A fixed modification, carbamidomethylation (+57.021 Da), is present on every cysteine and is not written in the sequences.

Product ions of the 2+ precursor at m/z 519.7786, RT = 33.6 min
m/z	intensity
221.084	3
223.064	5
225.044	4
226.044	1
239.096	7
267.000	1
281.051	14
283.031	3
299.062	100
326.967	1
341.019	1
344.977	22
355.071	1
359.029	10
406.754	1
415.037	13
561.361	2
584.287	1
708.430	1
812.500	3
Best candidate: TNDFTK[Lactyl]IK (0.30); alternatively TNDFTKIK[Lactyl] (0.05); alternatively none of these (0.65)
Peaks accounted for (top candidate): y4 (561.36), y5 +F (708.43)

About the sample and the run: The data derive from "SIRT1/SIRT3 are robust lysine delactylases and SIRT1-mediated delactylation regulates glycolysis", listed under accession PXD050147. organism=Homo sapiens. The sample: strain: HepG2; material: cells; health: hepatoblastoma; genotype: wild type; extract: lysine lactylation peptide enrichment (pan anti-Kla). Proteins were subjected to digestion with trypsin. Run on Q Exactive HF, fragmented with HCD.